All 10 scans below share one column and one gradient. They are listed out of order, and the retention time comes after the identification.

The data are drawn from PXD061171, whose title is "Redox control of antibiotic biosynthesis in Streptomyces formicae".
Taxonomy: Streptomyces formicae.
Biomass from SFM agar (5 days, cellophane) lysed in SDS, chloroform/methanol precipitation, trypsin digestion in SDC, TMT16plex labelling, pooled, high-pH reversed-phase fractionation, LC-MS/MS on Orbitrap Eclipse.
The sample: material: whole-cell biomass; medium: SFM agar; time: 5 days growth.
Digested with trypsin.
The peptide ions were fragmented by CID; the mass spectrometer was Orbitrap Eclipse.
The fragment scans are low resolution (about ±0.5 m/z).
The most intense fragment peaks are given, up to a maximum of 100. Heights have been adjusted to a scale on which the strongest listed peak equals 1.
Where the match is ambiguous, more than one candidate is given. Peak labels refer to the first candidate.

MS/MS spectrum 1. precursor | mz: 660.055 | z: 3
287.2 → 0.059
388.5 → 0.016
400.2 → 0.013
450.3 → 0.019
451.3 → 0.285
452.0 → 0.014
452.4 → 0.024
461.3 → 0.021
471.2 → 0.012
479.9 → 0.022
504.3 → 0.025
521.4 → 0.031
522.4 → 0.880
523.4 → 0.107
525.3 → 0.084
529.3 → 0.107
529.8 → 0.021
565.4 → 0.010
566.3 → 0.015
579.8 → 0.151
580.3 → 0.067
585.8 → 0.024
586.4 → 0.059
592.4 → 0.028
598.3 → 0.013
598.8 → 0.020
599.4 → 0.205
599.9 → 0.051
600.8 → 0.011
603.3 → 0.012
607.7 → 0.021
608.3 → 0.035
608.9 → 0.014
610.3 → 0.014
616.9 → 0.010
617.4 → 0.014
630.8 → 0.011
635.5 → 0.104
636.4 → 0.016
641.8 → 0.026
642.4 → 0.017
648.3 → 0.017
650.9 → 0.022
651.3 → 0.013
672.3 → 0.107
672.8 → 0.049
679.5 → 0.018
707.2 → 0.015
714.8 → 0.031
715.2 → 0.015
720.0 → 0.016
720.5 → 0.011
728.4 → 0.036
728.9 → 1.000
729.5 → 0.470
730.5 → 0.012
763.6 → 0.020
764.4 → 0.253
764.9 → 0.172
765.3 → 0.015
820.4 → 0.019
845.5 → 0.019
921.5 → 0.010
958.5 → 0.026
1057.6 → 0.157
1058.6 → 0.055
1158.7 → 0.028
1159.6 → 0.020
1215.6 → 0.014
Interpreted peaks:
y1+: 451.3
y6++: 461.3
y2-H2O+: 504.3
y2+: 522.4
y2+ iso1: 523.4
b6++: 529.3
b7++: 579.8
b8-H2O++: 599.4
b8++: 608.3
y3+: 635.5
y3+ iso1: 636.4
b9++: 672.3
b10++: 728.9
y4+: 763.6
b11++: 764.4
b5+: 958.5
b6+: 1057.6
b6+ iso1: 1058.6
b7+: 1158.7
b7+ iso1: 1159.6
Sequences that fit:
- [TMTpro]-YFTELVTGQIAK[TMTpro]: 99%
Elution time: 90.8 minutes

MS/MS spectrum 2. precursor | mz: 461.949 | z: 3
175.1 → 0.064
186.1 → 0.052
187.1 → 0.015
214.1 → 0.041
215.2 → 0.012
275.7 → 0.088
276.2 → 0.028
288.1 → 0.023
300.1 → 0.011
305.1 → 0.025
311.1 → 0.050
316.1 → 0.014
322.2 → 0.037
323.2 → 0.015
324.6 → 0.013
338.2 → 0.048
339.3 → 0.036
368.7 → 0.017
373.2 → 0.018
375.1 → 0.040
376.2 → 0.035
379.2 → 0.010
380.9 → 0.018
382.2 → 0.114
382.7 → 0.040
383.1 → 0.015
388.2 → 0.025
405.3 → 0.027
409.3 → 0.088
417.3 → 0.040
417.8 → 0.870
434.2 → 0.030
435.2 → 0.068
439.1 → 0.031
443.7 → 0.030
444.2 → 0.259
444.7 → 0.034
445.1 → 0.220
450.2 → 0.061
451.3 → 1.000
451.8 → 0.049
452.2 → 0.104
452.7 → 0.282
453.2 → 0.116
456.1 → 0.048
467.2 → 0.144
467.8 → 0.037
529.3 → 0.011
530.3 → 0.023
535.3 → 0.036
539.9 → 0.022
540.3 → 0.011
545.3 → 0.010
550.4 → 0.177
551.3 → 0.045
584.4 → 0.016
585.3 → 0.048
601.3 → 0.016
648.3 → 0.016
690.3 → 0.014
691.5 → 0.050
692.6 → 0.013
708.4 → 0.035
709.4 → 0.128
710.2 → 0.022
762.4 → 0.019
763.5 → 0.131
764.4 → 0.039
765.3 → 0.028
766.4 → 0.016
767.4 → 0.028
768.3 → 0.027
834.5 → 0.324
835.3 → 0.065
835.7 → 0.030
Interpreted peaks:
y2++: 275.7
b4++: 382.2
b5++: 417.8
y1+: 451.3
b6++: 467.2
b2+: 535.3
y2+: 550.4
y2+ iso1: 551.3
b4+: 763.5
b4+ iso1: 764.4
b5+: 834.5
b5+ iso1: 835.3
Sequences that fit:
- [TMTpro]-TELDAVK[TMTpro]: 99%
Elution time: 60.0 minutes

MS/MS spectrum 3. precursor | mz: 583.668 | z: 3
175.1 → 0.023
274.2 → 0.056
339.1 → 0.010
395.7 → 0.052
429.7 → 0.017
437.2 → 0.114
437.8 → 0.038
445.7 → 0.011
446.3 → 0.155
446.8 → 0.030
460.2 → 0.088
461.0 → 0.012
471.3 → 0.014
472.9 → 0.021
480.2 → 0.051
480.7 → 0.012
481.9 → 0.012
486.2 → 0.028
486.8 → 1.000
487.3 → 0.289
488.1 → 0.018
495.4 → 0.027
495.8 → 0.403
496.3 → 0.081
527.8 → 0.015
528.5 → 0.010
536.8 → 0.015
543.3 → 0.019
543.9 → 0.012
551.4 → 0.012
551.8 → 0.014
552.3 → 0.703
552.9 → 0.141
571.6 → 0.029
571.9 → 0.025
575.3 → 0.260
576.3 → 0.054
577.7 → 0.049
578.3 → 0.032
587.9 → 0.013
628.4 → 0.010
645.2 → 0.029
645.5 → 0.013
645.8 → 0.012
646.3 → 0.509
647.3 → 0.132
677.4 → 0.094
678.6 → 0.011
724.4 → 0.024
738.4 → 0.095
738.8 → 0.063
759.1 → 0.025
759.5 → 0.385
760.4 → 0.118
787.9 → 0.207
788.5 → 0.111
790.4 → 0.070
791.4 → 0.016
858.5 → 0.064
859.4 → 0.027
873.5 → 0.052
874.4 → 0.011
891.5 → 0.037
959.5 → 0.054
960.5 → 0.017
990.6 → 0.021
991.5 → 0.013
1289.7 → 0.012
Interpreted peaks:
y1+: 175.1
y2+: 274.2
b5++: 395.7
b6-H2O++: 437.2
b6++: 446.3
y3+: 460.2
y8++: 480.2
b7-H2O++: 486.8
b7++: 495.8
b8++: 552.3
y4+: 575.3
y4+ iso1: 576.3
b3+: 578.3
y5+: 646.3
y5+ iso1: 647.3
b4+: 677.4
b11++: 738.4
y6+: 759.5
y6+ iso1: 760.4
b12++: 787.9
b5+: 790.4
b5+ iso1: 791.4
y7+: 858.5
y7+ iso1: 859.4
b6-H2O+: 873.5
b6-H2O+ iso1: 874.4
b6+: 891.5
y8+: 959.5
y8+ iso1: 960.5
b7+: 990.6
b7+ iso1: 991.5
b10+: 1289.7
Sequences that fit:
- [TMTpro]-GTDVLTVLADWVR: 99%
Elution time: 109.3 minutes

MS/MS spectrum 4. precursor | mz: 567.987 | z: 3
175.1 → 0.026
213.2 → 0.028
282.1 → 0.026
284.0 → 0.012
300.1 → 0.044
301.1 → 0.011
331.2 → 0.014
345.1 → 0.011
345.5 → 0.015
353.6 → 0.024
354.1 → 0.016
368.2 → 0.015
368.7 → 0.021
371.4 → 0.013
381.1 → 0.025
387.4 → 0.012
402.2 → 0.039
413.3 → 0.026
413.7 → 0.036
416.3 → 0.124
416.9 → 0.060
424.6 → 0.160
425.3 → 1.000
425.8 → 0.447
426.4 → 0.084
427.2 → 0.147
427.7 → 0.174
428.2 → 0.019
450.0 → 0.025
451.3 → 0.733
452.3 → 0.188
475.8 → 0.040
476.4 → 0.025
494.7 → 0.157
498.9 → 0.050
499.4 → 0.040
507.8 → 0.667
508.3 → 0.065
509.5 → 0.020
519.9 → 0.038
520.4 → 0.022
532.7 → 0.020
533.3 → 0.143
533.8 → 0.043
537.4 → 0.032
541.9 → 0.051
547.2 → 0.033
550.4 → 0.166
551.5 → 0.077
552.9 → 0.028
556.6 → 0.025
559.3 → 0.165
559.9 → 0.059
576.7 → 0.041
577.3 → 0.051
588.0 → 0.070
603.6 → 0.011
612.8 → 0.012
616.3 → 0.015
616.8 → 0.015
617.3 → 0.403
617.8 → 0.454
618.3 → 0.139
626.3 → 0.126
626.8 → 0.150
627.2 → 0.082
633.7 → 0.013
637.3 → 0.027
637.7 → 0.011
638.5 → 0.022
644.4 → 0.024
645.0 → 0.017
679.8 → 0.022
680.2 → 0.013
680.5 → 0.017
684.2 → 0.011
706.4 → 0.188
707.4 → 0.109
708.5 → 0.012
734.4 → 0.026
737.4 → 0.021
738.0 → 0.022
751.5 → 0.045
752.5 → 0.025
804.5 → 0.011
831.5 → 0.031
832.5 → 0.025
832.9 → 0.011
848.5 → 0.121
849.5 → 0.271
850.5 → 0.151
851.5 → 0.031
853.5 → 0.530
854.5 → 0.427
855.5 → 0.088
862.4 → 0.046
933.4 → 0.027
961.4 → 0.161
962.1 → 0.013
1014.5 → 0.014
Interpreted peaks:
y5-H2O++: 416.3
y5++: 425.3
b4++: 427.7
y1+: 451.3
y1+ iso1: 452.3
b5++: 475.8
y6++: 498.9
b2+: 520.4
b6++ or y2-NH3+: 533.3
y2+: 550.4
y2+ iso1: 551.5
b7++: 576.7
b8-H2O++: 617.3
b8++: 626.8
b3+: 706.4
b3+ iso1: 707.4
y5-H2O+: 831.5
y5+: 849.5
y5+ iso1: 850.5
b4+: 853.5
b5-NH3+: 933.4
Sequences that fit:
- [TMTpro]-TNWFPDSVK[TMTpro]: 99%
Elution time: 79.1 minutes

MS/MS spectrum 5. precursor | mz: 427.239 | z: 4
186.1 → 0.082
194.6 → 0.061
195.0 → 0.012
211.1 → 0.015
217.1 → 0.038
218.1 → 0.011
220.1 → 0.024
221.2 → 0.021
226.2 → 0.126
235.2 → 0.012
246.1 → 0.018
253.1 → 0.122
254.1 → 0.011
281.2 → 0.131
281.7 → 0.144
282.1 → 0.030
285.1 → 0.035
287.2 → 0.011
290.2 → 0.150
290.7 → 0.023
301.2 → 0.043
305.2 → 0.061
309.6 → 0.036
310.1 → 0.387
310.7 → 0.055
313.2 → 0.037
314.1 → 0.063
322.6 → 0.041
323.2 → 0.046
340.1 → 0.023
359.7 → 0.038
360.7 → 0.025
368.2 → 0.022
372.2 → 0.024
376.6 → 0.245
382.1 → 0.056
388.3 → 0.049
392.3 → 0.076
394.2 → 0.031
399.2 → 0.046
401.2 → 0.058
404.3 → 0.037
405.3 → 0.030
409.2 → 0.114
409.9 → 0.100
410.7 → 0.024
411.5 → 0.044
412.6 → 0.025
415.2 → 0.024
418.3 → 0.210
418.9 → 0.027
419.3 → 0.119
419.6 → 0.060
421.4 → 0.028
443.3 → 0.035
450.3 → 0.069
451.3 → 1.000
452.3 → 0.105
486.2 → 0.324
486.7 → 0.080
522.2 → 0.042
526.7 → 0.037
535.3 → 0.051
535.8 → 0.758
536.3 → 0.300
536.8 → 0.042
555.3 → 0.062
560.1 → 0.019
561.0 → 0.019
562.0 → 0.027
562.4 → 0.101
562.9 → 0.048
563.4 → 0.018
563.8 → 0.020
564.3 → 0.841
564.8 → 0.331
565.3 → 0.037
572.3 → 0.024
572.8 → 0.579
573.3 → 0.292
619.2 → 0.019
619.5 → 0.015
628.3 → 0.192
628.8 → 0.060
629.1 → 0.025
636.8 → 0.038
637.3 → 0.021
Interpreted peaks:
y1++: 226.2
y2++: 290.2
y1+: 451.3
y1+ iso1: 452.3
b6++: 486.2
b7++: 535.8
y2-NH3+: 562.4
b8++: 564.3
Sequences that fit:
- [TMTpro]-EGDHVEVGQK[TMTpro]: 95%
Elution time: 42.7 minutes

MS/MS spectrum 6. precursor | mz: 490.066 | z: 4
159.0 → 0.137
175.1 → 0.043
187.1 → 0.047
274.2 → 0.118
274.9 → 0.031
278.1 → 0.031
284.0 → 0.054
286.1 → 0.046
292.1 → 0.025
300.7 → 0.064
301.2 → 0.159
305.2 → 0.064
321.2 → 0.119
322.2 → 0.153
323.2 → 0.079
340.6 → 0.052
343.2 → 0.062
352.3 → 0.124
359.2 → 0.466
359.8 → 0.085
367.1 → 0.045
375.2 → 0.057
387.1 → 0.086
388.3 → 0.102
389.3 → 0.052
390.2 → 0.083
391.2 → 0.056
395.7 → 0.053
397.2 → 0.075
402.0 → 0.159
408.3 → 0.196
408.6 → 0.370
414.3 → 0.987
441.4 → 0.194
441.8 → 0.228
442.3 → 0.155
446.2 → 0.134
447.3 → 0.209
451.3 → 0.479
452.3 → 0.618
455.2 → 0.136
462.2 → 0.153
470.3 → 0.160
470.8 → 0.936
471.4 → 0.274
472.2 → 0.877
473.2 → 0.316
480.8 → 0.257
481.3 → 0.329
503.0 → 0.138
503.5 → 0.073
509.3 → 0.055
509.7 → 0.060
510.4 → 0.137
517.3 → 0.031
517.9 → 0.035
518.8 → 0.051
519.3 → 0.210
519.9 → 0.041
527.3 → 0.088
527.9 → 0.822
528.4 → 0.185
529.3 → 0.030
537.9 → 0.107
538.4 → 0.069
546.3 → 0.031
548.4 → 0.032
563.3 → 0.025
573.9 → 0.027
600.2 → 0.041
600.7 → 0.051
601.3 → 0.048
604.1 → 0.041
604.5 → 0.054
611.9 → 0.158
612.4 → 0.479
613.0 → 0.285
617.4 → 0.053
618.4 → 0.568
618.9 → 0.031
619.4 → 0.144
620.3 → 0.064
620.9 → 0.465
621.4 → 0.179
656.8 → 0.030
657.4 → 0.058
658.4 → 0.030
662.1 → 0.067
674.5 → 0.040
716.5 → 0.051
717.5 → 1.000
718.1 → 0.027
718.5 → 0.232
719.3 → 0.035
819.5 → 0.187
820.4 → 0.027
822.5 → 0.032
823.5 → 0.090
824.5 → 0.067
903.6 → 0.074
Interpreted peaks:
imm(W): 159.0
b4++: 359.2
a1+: 390.2
y5+++: 414.3
y1+: 451.3
b5++: 452.3
y3++: 470.8
b2+: 519.3
y4++: 527.9
b7++: 537.9
b3+: 618.4
y5++: 620.9
b4+: 717.5
b5+: 903.6
Sequences that fit:
- [TMTpro]-ITVVWNGK[TMTpro]K[TMTpro]: 99%
Elution time: 75.0 minutes

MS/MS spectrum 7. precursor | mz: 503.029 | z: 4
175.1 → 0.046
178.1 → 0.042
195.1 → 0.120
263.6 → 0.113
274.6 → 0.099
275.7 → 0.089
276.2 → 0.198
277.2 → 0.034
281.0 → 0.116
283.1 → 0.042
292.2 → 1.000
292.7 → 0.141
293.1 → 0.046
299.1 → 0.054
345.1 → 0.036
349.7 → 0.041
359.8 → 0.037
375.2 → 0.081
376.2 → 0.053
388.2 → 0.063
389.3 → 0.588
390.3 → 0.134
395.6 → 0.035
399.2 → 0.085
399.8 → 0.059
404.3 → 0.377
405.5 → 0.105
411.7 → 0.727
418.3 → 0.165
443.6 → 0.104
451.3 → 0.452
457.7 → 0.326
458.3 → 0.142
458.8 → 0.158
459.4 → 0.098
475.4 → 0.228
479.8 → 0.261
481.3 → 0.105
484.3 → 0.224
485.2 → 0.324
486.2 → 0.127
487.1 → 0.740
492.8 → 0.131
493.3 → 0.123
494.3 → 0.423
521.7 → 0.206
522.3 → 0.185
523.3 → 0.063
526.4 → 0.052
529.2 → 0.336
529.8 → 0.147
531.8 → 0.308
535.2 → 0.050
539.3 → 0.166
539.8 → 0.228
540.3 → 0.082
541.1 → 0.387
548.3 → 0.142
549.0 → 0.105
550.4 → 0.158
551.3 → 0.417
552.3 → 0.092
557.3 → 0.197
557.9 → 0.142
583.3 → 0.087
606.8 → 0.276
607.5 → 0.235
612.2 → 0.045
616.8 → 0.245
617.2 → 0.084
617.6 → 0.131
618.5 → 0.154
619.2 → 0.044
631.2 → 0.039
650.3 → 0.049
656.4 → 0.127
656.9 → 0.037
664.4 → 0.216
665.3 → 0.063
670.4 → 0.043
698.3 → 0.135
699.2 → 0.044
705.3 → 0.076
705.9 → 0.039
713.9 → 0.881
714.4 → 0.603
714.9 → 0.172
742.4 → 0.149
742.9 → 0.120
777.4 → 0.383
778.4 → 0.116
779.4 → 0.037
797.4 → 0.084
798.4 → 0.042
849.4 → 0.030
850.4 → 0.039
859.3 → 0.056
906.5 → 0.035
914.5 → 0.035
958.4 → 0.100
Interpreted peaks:
y1+: 175.1
y2+: 276.2
y5++: 292.2
y3+: 389.3
y3+ iso1: 390.3
y7++: 399.2
y11+++: 411.7
b5++: 457.7
y9++: 484.3
y13+++: 487.1
y4+: 526.4
b12+++: 541.1
y10++ or b7-H2O++: 548.3
b2+: 551.3
b2+ iso1: 552.3
b7++: 557.3
y5+: 583.3
b8++: 606.8
y11++: 616.8
b9++: 656.4
b3+: 664.4
b3+ iso1: 665.3
y6+: 698.3
y6+ iso1: 699.2
b10++: 713.9
b11++: 742.4
b4+: 777.4
b4+ iso1: 778.4
y7+: 797.4
y7+ iso1: 798.4
b5+: 914.5
Sequences that fit:
- [TMTpro]-MDLLHQAVVDGHITR: 99%
Elution time: 72.0 minutes

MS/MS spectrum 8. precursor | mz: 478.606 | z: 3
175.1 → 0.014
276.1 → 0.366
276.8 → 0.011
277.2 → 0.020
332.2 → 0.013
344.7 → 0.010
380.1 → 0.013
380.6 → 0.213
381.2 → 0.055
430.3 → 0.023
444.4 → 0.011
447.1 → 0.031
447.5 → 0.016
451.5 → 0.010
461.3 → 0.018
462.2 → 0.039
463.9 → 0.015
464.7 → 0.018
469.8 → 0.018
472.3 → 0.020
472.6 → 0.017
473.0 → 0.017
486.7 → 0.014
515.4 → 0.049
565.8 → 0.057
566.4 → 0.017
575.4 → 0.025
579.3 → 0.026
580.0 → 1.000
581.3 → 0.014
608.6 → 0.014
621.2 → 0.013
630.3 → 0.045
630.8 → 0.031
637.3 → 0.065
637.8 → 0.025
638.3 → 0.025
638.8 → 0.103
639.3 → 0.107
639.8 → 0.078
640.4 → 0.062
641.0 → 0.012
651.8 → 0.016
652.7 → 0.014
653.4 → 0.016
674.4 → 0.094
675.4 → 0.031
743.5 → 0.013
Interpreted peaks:
y2+: 276.1
b4++: 380.6
y4+: 462.2
b7++: 515.4
y5+: 575.4
b8++: 580.0
b9++: 630.3
y6+: 674.4
y6+ iso1: 675.4
Sequences that fit:
- [TMTpro]-RPSDVLGETR: 99%
Elution time: 47.6 minutes

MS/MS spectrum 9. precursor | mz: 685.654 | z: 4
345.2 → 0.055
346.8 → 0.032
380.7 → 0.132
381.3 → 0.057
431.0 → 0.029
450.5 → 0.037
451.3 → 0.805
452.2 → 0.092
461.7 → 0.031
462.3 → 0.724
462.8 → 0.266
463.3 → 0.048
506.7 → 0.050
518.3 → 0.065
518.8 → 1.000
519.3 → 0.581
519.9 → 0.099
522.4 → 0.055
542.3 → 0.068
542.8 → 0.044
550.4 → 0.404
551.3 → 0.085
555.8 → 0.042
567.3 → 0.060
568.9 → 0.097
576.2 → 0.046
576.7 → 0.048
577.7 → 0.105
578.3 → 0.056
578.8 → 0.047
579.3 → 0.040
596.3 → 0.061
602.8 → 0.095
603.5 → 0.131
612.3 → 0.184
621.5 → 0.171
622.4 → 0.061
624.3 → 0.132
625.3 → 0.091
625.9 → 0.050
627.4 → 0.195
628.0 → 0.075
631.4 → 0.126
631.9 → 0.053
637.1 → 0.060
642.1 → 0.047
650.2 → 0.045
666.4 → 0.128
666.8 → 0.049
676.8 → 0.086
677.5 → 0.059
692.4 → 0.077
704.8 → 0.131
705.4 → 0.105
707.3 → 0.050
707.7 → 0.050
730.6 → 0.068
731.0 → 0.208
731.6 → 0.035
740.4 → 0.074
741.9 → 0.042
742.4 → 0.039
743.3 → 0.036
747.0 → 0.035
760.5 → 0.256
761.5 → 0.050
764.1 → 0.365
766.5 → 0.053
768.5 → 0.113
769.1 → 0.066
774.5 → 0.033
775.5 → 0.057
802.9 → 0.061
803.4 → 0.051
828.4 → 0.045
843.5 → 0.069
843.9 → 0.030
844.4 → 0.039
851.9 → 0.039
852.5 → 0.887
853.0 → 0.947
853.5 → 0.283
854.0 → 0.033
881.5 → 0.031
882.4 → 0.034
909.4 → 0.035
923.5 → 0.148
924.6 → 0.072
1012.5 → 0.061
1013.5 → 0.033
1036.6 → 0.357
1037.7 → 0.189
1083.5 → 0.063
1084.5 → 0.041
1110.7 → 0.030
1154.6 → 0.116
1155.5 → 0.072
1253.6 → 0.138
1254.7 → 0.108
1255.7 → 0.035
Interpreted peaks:
b5++: 380.7
y1+: 451.3
y1+ iso1: 452.2
b6++: 462.3
b7++: 518.8
y2+: 550.4
y2+ iso1: 551.3
b9++: 602.8
y3+: 621.5
y3+ iso1: 622.4
b10++: 631.4
y11++: 666.4
y4+: 692.4
b11++: 704.8
y12-H2O++: 731.0
b5+: 760.5
b5+ iso1: 761.5
y13++: 768.5
y15++: 853.0
b6+: 923.5
b6+ iso1: 924.6
b7+: 1036.6
b7+ iso1: 1037.7
Sequences that fit:
- [TMTpro]-SALIAYLPAGFPTVDGGIAAVK[TMTpro]: 99%
Elution time: 102.0 minutes

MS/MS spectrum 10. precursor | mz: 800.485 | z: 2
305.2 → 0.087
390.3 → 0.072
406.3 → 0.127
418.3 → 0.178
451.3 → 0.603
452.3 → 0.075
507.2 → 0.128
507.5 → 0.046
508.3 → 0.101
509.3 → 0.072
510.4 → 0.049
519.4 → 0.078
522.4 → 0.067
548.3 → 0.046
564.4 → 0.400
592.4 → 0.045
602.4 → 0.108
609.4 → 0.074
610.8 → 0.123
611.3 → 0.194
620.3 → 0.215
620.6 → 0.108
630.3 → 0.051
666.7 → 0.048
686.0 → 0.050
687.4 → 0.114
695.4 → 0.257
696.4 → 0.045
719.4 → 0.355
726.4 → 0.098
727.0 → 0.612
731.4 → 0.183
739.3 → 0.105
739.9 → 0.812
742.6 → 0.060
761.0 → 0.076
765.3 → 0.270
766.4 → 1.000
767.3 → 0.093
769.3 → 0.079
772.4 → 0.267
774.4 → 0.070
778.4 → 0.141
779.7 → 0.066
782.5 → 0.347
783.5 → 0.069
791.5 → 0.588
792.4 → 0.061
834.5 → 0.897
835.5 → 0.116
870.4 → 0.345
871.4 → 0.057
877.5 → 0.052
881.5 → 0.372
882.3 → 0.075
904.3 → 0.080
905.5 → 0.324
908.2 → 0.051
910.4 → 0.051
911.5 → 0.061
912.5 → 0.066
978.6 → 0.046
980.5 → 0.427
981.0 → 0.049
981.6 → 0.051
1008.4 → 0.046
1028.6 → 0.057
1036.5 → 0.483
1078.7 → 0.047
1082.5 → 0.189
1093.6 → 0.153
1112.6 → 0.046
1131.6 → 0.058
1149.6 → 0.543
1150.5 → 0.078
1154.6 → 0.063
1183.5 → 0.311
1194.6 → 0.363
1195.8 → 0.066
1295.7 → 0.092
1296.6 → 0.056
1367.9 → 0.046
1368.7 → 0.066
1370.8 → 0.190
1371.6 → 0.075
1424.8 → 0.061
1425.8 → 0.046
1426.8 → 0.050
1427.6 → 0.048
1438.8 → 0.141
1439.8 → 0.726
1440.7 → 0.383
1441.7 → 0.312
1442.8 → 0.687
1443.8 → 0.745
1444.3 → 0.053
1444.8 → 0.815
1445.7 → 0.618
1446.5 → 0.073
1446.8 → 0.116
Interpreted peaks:
b1+: 406.3
y1+: 451.3
y1+ iso1: 452.3
b2+: 507.2
y2+: 564.4
a3+: 592.4
b3-H2O+: 602.4
b3+: 620.3
y3+: 695.4
y3+ iso1: 696.4
b4+: 719.4
y4+: 766.4
y4+ iso1: 767.3
prec-H2O++: 791.5
b5+: 834.5
b5+ iso1: 835.5
a6+: 877.5
y5+: 881.5
b6+: 905.5
y6+: 980.5
b7+: 1036.5
y7+: 1093.6
b8-H2O+: 1131.6
b8+: 1149.6
b8+ iso1: 1150.5
y8+: 1194.6
y8+ iso1: 1195.8
Sequences that fit:
- [TMTpro]-TTIVDAMLK[TMTpro]: 99%
Elution time: 84.9 minutes